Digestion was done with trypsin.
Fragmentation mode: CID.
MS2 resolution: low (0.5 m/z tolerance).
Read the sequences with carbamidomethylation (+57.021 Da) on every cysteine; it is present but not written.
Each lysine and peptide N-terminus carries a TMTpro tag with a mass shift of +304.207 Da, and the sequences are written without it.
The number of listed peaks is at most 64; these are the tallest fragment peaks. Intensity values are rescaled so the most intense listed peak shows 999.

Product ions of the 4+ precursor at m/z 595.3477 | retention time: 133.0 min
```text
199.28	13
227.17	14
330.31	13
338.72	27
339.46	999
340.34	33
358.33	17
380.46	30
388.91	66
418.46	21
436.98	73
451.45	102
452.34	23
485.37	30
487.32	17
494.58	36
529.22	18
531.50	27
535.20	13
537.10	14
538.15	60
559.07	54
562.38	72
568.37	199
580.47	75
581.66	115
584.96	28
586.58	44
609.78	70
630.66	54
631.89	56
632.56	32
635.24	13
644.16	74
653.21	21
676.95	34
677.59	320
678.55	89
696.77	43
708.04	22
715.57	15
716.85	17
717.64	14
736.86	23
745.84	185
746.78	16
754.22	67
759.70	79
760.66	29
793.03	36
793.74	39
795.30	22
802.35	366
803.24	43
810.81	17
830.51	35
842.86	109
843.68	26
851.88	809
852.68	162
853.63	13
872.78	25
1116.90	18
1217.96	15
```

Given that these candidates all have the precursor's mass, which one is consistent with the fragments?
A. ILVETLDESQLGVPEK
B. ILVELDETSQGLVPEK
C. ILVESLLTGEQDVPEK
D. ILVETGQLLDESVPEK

Answer B: ILVELDETSQGLVPEK. The number of matched b and y ions is 13 for A, 18 for B, 10 for C and 10 for D.

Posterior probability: 99%
Peak identities: 451.45 is y(1), 580.47 is y(2), 677.59 is y(3), 339.46 is y(3)++, 388.91 is y(4)++, 538.15 is y(7)++, 581.66 is y(8)++, 696.77 is y(10)++, 754.22 is y(11)++, 418.46 is b(1), 531.50 is b(2), 630.66 is b(3), 653.21 is b(9)++, 745.84 is b(11)++, 802.35 is b(12)++, 851.88 is b(13)++, 644.16 is b(9)-H2O++, 708.04 is b(10)-H2O++, 842.86 is b(13)-H2O++, 452.34 is y(1) isotope, 678.55 is y(3) isotope